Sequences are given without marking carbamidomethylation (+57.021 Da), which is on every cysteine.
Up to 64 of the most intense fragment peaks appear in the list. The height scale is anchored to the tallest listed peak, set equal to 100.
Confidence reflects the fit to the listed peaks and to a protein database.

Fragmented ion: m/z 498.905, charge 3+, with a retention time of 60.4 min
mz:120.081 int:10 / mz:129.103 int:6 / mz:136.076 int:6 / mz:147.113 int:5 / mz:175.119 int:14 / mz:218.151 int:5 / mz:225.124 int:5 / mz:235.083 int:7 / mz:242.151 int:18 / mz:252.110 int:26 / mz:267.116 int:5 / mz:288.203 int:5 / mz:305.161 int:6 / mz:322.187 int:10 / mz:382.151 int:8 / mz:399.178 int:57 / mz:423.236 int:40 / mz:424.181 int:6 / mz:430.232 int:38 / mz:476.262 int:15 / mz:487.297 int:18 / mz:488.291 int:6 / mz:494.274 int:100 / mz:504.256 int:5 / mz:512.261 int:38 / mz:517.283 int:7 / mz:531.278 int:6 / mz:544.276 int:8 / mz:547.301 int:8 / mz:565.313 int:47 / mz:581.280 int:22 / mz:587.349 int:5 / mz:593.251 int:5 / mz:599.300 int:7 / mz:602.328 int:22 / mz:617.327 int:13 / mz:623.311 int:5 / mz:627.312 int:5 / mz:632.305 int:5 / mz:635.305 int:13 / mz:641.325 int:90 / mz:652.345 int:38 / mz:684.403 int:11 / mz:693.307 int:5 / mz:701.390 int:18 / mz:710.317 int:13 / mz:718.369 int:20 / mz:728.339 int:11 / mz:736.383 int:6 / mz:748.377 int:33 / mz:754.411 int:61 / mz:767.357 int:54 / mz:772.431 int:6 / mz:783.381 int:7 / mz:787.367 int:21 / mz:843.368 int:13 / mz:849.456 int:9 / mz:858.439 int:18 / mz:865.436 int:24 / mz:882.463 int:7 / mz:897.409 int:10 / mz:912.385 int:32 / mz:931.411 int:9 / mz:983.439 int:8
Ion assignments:
494.27 y(4)
399.18 b(3)
767.36 y(7)
565.31 y(5)
423.24 y(3)
512.26 b(4)
652.35 y(6)
912.39 b(8)-H2O
252.11 b(2)
581.28 b(5)-H2O
476.26 y(4)-H2O
175.12 y(1)
635.31 y(6)-NH3
843.37 b(7)
710.32 b(6)-H2O
728.34 b(6)
120.08 Imm-F
322.19 y(2)
382.15 b(3)-NH3
547.30 y(5)-H2O
983.44 y(9)
599.30 b(5)
235.08 b(2)-NH3
305.16 y(2)-NH3
Interpretation: NHFISEDSAATFR (confidence 0.99)
Calculated monoisotopic mass: 1493.6899 Da
Matched intensity: 51%
Cleavages seen: 11 of 12
Neutral mass: 1493.693 Da
Order taken from the database: N1-H2

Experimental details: The study covers Homo sapiens and Toxoplasma gondii RH. The sample: strain: RH AP2XII-1 mAID / AP2XI-2 mAID; material: infected human foreskin fibroblast cells; genotype: AP2XII-1 and AP2XI-2 conditional double knockdown (auxin-inducible degron); treatment: indole-3-acetic acid (AP2 depletion); time: 48 h; medium: DMEM with 10% fetal bovine serum. Cleavage enzyme: trypsin. Data were collected on Q Exactive HF.